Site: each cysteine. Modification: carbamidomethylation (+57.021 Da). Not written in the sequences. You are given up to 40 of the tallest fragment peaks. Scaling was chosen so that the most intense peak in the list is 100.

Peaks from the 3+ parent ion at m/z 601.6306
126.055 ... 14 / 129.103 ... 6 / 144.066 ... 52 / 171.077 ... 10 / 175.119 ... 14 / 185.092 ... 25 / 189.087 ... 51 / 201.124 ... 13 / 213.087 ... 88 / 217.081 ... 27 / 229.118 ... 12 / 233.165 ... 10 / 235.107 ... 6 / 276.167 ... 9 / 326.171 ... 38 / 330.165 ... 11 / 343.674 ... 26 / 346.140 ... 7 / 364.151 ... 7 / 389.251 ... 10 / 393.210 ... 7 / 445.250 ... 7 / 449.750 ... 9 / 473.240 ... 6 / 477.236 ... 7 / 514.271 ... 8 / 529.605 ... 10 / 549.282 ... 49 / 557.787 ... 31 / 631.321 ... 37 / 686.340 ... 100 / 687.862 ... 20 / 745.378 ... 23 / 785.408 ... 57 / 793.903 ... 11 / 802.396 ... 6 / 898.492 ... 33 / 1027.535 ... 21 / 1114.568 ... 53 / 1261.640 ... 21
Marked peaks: y5+ = 686.340; internal-PD = 213.087; y6+ = 785.408; y9+ = 1114.568; a2+ = 189.087; y4+ = 549.282; internal-PDL = 326.171; y10++ = 631.321; y7+ = 898.492; y9++ = 557.787; b2+ = 217.081; y5++ = 343.674; internal-PD-CO = 185.092; y12++ = 745.378; y8+ = 1027.535; y10+ = 1261.640; y11++ = 687.862; y1+ = 175.119; internal-DL-CO = 201.124; internal-DL = 229.118; internal-SEL = 330.165; y13++ = 793.903; y13+++ = 529.605; y3+ = 389.251; y7++ = 449.750; y2+ = 276.167; y8++ = 514.271; internal-LFSE = 477.236; internal-FSE = 364.151; internal-FSE-H2O = 346.140; y6++ = 393.210; internal-PDLF = 473.240; internal-FS = 235.107
Putative peptide: DTPDLFSELVHCLTR
Confidence: 99%
Mods: only the fixed ones | Chemical formula: C78H123N21O26S | Error: +1.7 ppm | Explained intensity: 89% | Cleavages seen: 13 of 14 | Residues the ladder does not order: D1-T2

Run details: Sampled organism(s): Trichuris suis. Proteins were cut into peptides with trypsin. The spectra were recorded on Q Exactive.